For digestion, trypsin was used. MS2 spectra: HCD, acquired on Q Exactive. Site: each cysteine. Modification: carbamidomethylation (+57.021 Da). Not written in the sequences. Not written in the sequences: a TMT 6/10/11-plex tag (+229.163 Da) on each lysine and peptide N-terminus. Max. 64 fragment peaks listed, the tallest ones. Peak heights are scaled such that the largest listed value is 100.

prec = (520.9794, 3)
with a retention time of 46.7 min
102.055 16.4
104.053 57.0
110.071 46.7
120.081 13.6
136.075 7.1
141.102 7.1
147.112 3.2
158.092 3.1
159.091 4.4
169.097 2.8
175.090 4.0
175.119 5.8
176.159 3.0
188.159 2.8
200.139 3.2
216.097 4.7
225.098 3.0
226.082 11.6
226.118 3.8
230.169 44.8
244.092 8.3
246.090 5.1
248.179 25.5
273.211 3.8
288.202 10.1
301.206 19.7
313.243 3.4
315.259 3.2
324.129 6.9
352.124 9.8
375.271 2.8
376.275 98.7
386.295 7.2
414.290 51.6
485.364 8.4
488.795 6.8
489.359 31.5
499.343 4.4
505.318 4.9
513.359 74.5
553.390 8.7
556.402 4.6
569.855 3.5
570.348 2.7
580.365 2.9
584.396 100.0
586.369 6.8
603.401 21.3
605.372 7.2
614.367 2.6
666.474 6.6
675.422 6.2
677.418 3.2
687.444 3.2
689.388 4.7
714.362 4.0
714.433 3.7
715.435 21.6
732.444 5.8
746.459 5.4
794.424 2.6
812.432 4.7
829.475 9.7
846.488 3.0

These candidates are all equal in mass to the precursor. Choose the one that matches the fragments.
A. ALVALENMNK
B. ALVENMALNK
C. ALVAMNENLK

Answer: C
The b and y ion matches total 5 for A, 5 for B and 11 for C.

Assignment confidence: 0.99
Peaks accounted for: 584.396 -> b4 | 376.275 -> y1 | 513.359 -> b3 | 104.053 -> M immonium | 414.290 -> b2 | 230.169 -> intact tag | 489.359 -> y2 | 715.435 -> b5 | 603.401 -> y3 | 301.206 -> b1 | 102.055 -> E immonium | 226.082 -> internal-NE-H2O | 829.475 -> b6 | 485.364 -> a3 | 244.092 -> internal-NE | 386.295 -> a2 | 586.369 -> y3-NH3 | 732.444 -> y4 | 246.090 -> internal-MN | 216.097 -> internal-NE-CO | 556.402 -> a4 | 273.211 -> a1 | 714.433 -> y4-H2O | 687.444 -> a5 | 846.488 -> y5